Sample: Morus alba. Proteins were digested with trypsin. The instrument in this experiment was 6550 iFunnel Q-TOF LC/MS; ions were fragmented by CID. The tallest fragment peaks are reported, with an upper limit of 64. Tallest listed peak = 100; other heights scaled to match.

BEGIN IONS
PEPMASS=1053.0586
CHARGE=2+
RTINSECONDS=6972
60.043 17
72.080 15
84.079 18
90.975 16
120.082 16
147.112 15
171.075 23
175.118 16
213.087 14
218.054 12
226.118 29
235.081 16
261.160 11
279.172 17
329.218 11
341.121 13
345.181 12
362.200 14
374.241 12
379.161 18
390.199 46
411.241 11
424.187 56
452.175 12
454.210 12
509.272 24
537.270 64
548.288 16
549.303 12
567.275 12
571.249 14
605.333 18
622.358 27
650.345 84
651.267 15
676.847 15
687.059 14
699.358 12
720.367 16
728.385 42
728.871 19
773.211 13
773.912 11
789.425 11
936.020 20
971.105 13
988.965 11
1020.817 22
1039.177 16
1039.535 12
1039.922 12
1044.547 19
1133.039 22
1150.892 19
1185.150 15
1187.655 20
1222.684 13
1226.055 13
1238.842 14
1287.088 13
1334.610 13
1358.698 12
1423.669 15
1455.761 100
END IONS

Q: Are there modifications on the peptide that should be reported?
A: No, there is none to report.

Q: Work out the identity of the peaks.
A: Imm-F 120.082, y1+ 175.118, b2+ 261.160, b3+ 390.199, internal FEF 424.187, a4+ 509.272, b4+ 537.270, y4+ 548.288, a5+ 622.358, b5+ 650.345, y12++ 728.385, y6+ 789.425, p-NH3++ 1044.547, b10+ 1187.655, y11+ 1358.698, y12+ 1455.761

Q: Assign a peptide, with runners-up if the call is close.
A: {"LFEFLPQAIQEQLMLER": "firm, 99%"}

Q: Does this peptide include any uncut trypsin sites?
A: No missed sites.

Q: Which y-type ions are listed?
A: y1, y4, y6, y11 and y12.

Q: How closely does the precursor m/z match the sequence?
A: The theoretical value, m/z 1053.0586, yields a relative error of 0.0 ppm.

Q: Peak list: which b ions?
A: b2, b3, b4, b5 and b10.